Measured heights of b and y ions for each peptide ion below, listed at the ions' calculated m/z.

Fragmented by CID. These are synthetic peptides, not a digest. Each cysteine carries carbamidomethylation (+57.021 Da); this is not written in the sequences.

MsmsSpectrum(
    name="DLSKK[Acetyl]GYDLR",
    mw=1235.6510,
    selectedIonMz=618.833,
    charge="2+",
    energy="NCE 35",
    peak_list={175.12: (2, "y1"), 229.12: (4, "b2"), 288.20: (100, "y2"), 316.15: (2, "b3"), 403.23: (4, "y3"), 444.25: (4, "b4"), 461.26: (15, "y7^2"), 504.78: (34, "y8^2"), 531.78: (1, "b9^2"), 561.32: (38, "y9^2"), 566.29: (4, "y4"), 614.35: (2, "b5"), 623.31: (7, "y5"), 671.37: (2, "b6"), 793.42: (34, "y6"), 834.44: (8, "b7"), 921.52: (5, "y7"), 949.46: (99, "b8"), 1008.55: (8, "y8"), 1062.55: (6, "b9")}
)

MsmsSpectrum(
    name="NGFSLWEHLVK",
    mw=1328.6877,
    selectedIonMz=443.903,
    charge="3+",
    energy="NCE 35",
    peak_list={147.11: (1, "y1"), 172.07: (4, "b2"), 248.67: (2, "y4^2"), 313.19: (4, "y5^2"), 319.14: (10, "b3"), 359.27: (1, "y3"), 406.17: (41, "b4"), 462.77: (39, "y7^2"), 496.32: (3, "y4"), 506.28: (100, "y8^2"), 579.82: (58, "y9^2"), 592.30: (2, "b10^2"), 608.33: (50, "y10^2"), 625.37: (4, "y5"), 811.45: (3, "y6")}
)

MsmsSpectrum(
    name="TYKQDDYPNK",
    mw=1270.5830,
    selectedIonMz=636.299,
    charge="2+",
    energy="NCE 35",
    peak_list={261.16: (3, "y2"), 265.12: (3, "b2"), 358.21: (24, "y3"), 393.21: (6, "b3"), 504.24: (49, "y8^2"), 521.27: (100, "y4"), 563.25: (2, "b9^2"), 585.77: (6, "y9^2"), 751.33: (87, "y6"), 879.38: (31, "y7"), 914.39: (14, "b7"), 1007.48: (16, "y8"), 1125.48: (3, "b9")}
)

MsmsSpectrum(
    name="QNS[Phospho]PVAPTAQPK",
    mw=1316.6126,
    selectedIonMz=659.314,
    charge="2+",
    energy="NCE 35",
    peak_list={243.11: (3, "b2"), 244.17: (12, "y2"), 356.70: (1, "y7^2"), 372.22: (6, "y3"), 410.11: (8, "b3"), 443.26: (4, "y4"), 454.76: (3, "y9^2"), 544.31: (4, "y5"), 595.28: (5, "y11^2"), 606.23: (8, "b5"), 641.36: (100, "y6"), 677.27: (5, "b6"), 712.40: (36, "y7"), 811.47: (2, "y8"), 908.52: (21, "y9"), 946.40: (2, "b9"), 1074.46: (4, "b10"), 1075.52: (5, "y10")}
)

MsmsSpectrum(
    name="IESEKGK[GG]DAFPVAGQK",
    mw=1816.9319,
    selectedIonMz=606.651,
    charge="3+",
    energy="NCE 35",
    peak_list={243.13: (10, "b2"), 300.18: (5, "y6^2"), 332.19: (1, "y3"), 373.71: (2, "y7^2"), 403.23: (2, "y4"), 443.74: (2, "b7^2"), 501.25: (4, "b8^2"), 502.30: (2, "y5"), 536.77: (3, "b9^2"), 587.30: (3, "b5"), 599.35: (27, "y6"), 644.33: (2, "b6"), 680.37: (4, "y12^2"), 708.36: (1, "b12^2"), 744.89: (2, "y13^2"), 746.42: (8, "y7"), 788.41: (100, "y14^2"), 817.46: (4, "y8"), 836.42: (2, "b15^2"), 852.93: (10, "y15^2"), 932.48: (3, "y9"), 1219.60: (2, "b10")}
)

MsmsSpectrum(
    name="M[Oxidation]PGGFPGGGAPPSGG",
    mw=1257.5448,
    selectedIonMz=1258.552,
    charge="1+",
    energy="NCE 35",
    peak_list={414.20: (37, "y5"), 485.24: (1, "y6"), 506.21: (3, "b5"), 599.28: (2, "y8"), 603.26: (1, "b6"), 660.28: (2, "b7"), 717.30: (3, "b8"), 753.35: (100, "y10"), 774.32: (5, "b9"), 845.36: (83, "b10"), 900.42: (6, "y11"), 942.41: (4, "b11"), 957.44: (11, "y12"), 1014.46: (41, "y13"), 1111.52: (4, "y14"), 1126.50: (8, "b13"), 1183.52: (8, "b14")}
)

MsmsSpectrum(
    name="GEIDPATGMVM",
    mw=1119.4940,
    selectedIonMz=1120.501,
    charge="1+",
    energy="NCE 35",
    peak_list={538.24: (2, "y5"), 583.27: (5, "b6"), 609.27: (2, "y6"), 684.32: (15, "b7"), 706.33: (36, "y7"), 741.34: (12, "b8"), 821.35: (6, "y8"), 872.38: (51, "b9"), 934.44: (3, "y9"), 971.45: (100, "b10")}
)

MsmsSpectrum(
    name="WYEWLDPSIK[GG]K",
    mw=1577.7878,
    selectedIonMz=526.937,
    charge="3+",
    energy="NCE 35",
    peak_list={251.67: (1, "y3^2"), 343.71: (100, "y5^2"), 350.15: (5, "b2"), 389.25: (10, "y2"), 401.23: (17, "y6^2"), 457.77: (3, "y7^2"), 479.19: (7, "b3"), 502.33: (10, "y3"), 550.81: (5, "y8^2"), 589.37: (7, "y4"), 615.33: (13, "y9^2"), 665.27: (10, "b4"), 686.42: (27, "y5"), 696.86: (8, "y10^2"), 716.85: (2, "b10^2"), 778.36: (7, "b5"), 801.45: (5, "y6"), 893.38: (19, "b6")}
)